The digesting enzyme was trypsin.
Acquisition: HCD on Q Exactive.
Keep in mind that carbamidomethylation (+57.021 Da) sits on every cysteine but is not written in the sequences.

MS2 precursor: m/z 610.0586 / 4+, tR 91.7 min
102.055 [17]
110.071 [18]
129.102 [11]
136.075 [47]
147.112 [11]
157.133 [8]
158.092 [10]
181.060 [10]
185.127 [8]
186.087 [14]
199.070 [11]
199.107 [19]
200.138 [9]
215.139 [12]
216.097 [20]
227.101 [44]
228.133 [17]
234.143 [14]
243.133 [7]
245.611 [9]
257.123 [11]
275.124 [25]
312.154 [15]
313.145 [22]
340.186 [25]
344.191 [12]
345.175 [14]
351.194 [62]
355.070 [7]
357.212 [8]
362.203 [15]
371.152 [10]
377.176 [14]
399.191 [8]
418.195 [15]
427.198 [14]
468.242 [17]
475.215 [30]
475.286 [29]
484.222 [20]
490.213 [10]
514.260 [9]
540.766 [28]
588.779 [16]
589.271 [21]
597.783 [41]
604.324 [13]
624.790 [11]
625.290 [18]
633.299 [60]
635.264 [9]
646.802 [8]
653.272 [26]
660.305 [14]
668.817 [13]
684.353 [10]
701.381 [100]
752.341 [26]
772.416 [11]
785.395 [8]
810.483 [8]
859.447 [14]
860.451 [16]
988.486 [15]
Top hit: HHNTYVTNLNAALESAPELQSK [firm]
Modified residues: none
Precursor mass error: +0.8 ppm
Observed mass: 2436.205 Da
Order not shown by the fragments: N3-T4
Assignments: immonium E = 102.06; immonium H = 110.07; y1-H2O = 129.10; immonium Y = 136.08; y1 = 147.11; internal-AL-CO = 157.13; internal-NA-CO = 158.09; internal-AL = 185.13; internal-NA = 186.09; internal-PE-CO = 199.11; internal-NL-CO = 200.14; internal-LE-CO = 215.14; internal-NT = 216.10; internal-PE = 227.10; internal-NL = 228.13; y2 = 234.14; internal-LE = 243.13; b4^2 = 245.61; internal-NAA = 257.12; b2 = 275.12; internal-PEL = 340.19; y3-H2O = 344.19; y3-NH3 = 345.18; y6^2 = 351.19; y3 = 362.20; b3-H2O = 371.15; b7-H2O^2 = 418.20; b7^2 = 427.20; internal-PELQ = 468.24; b8-H2O^2 = 475.22; y4 = 475.29; b8^2 = 484.22; b4 = 490.21; b9^2 = 540.77; b10-H2O^2 = 588.78; b10-NH3^2 = 589.27; b10^2 = 597.78; y5 = 604.32; b11-NH3^2 = 624.79; b11^2 = 633.30; b5-H2O = 635.26; b5 = 653.27; b12-NH3^2 = 660.31; b12^2 = 668.82; y6-NH3 = 684.35; y6 = 701.38; b6 = 752.34; y7 = 772.42; y8 = 859.45; y9 = 988.49